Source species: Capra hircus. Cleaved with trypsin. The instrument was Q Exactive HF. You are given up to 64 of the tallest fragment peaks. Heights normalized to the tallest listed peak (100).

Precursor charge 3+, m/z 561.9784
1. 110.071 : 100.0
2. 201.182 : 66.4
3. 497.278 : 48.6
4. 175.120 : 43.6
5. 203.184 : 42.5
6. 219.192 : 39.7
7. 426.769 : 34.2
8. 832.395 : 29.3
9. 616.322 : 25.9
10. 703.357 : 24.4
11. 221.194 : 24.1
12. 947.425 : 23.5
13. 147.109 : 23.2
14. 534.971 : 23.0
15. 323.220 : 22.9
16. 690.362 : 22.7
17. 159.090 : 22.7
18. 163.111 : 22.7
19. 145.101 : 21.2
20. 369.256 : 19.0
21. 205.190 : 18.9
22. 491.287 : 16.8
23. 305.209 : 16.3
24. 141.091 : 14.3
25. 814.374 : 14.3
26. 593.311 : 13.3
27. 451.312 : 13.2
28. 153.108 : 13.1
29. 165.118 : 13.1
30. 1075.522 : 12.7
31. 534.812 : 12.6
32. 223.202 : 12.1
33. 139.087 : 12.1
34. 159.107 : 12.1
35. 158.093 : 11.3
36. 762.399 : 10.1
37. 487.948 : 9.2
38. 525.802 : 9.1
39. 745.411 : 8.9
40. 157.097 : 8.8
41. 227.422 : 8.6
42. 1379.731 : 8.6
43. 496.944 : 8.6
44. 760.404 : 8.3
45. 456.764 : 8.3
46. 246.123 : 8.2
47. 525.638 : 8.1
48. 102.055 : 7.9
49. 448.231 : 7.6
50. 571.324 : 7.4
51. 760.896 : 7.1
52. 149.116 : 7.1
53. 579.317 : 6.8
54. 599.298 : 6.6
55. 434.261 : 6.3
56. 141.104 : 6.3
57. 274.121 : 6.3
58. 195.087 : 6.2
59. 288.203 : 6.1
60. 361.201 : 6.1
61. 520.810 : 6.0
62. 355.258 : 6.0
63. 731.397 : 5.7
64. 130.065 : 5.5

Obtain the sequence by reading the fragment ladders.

Neutral mass 1682.913 Da (precursor m/z 561.9784, 3+).

y-ion series, C-terminus onward, starting at 19.018 (water plus a proton):
y1 175.120: +156.102 = R
y2 361.201: +186.081 = W
y3 448.231: +87.030 = S
y5 616.322: +168.091 = a gap that could be A + P
y6 703.357: +87.035 = S
y7 832.395: +129.038 = E
y8 947.425: +115.030 = D
Remainder from the last y ion to MH+: 736.50 = K(+304.21) with the terminal +304.21

These singly charged ions give only part of the sequence: [iTRAQ8plex]-K[iTRAQ8plex]DES{168.091}SWR.

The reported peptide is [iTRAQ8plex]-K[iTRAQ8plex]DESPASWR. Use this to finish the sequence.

The gap of 168.091 is PA, calculated 168.090.
The peptide's calculated mass is 1682.920 Da.

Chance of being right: 99%
What each peak is:
Imm-E 102.06
y1-NH3 158.09
Imm-W 159.09
y1 175.12
y2 361.20
b1++ 369.26
b2++ 426.77
y3 448.23
b4-H2O++ 525.80
b4++ 534.81
y5-NH3 599.30
y5 616.32
y6 703.36
y7 832.40
y8 947.43